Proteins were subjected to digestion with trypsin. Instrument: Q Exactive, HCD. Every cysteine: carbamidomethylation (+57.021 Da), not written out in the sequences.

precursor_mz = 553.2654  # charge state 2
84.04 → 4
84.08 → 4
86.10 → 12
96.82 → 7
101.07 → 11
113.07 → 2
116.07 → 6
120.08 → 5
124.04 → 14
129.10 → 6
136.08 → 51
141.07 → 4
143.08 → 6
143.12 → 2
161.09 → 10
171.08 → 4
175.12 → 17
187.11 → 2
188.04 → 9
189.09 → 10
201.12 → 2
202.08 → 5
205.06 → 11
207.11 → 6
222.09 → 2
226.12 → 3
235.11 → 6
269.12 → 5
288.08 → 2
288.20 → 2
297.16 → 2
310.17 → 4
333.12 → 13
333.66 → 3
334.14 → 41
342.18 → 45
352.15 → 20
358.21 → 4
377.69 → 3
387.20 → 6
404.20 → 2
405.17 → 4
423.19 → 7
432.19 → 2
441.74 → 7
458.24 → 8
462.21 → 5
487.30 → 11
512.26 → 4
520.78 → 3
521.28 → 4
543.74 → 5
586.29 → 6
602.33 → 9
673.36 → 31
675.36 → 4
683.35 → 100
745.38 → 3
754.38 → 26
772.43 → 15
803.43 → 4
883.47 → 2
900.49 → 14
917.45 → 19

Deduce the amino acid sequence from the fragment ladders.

From precursor m/z 553.2654 and charge 2+, the neutral mass comes to 1104.516 Da.

Starting from water plus a proton (19.018), the y series reads from the C-terminus:
y1 175.12: +156.10 = R
y3 387.20: +212.08 = a gap, perhaps D + P
y4 458.24: +71.04 = A
y5 586.29: +128.05 = Q
y6 683.35: +97.06 = P
y7 754.38: +71.03 = A
y8 917.45: +163.07 = Y
Gap between the last y ion and the whole peptide (MH+): 188.07 = a gap, perhaps G + M, or S + T

Reading from the N-terminal end, the b series starts at a proton (1.007):
b2 189.09: +188.08 = a gap, perhaps S + T
b3 352.15: +163.06 = Y
b4 423.19: +71.04 = A

Together the steps give [188.08 Da]YAPQA[212.08 Da]R, with each open stretch written as its mass.

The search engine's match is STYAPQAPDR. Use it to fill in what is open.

ST weighs 188.080, for the gap of 188.08.
PD weighs 212.080, for the gap of 212.08.
The peptide's calculated mass is 1104.520 Da.

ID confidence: 99%
Peak identities: {"imm. Q-NH3": 84.04, "imm. Q": 101.07, "imm. Y": 136.08, "a2": 161.09, "b2-H2O": 171.08, "y1": 175.12, "b2": 189.09, "int YA-CO": 207.11, "int PQ": 226.12, "int YA": 235.11, "int APQ": 297.16, "y6-NH3(2+)": 333.66, "b3-H2O": 334.14, "y6(2+)": 342.18, "b3": 352.15, "y7(2+)": 377.69, "y3": 387.20, "b4-H2O": 405.17, "b4": 423.19, "y4": 458.24, "y5": 586.29, "y6": 683.35, "y7": 754.38, "y8": 917.45}
Further peaks fit a co-eluting peptide: GM[Oxidation]QVADAQLR/2 at m/z 552.78, with b2 205.06, y2 288.20, b3 333.12, b4 432.19, y4 487.30, y5 602.33, y6 673.36, y7 772.43, y8 900.49